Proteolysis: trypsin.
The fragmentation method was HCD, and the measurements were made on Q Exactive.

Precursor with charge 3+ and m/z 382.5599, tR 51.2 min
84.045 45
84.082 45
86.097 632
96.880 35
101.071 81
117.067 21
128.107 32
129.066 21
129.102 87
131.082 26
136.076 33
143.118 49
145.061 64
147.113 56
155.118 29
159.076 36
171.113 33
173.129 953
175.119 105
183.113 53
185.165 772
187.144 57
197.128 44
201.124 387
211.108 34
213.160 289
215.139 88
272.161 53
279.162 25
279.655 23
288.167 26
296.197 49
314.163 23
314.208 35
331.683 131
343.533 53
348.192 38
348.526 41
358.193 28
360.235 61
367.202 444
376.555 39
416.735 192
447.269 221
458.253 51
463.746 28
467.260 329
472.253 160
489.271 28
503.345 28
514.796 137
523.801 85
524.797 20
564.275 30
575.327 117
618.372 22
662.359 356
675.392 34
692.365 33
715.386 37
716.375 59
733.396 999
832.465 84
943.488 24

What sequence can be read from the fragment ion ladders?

The precursor at m/z 382.5599 with charge 3+ has a neutral mass of 1144.658 Da.

y series (read from the C-terminus; start 19.018, water plus a proton):
y1 175.119: +156.101 = R
y3 360.235: +185.116 = a gap that could be G + K
y4 447.269: +87.034 = S
y5 575.327: +128.058 = Q
y6 662.359: +87.032 = S
y7 733.396: +71.037 = A
y8 832.465: +99.069 = V
Last y ion to MH+: 313.20 = a stretch of undetermined residues

b ions read from the N-terminal end; the starting point is a proton (1.007):
b2 213.160: +212.153 = a gap that could be L/I + V
b3 314.208: +101.048 = T

These singly charged ions give only part of the sequence: [212.153 Da]TVASQS[185.116 Da]R.

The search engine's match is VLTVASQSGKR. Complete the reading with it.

- VL: calculated 212.152, observed 212.153
- GK: calculated 185.116, observed 185.116
Peptide mass: 1144.656 Da (calculated).

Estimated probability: 99%
Fragment matches:
- y1+, 175.119
- y3+, 360.235
- y4+, 447.269
- y5+, 575.327
- y5++, 288.167
- y6+, 662.359
- y6++, 331.683
- y7+, 733.396
- y7++, 367.202
- y8+, 832.465
- y8++, 416.735
- y9++, 467.260
- y10++, 523.801
- b2+, 213.160
- b3+, 314.208
- y5-H2O++, 279.162
- y5-NH3++, 279.655
- y7-H2O+, 715.386
- y7-NH3+, 716.375
- y7-H2O++, 358.193
- y9-H2O++, 458.253
- y10-H2O++, 514.796
- b3-H2O+, 296.197
- a2+, 185.165
- prec-H2O+++, 376.555
- int. SG-CO, 117.067
- int. AS-CO, 131.082
- int. VA-CO, 143.118
- int. SG, 145.061
- int. AS, 159.076
- int. VA, 171.113
- int. TV-CO, 173.129
- int. TV-H2O, 183.113
- int. LT-CO, 187.144
- int. LT-H2O, 197.128
- int. TV, 201.124
- int. LT, 215.139
- int. TVA, 272.161
- imm Q-NH3, 84.045
- imm K-NH3, 84.082
- imm L/I, 86.097
- imm Q, 101.071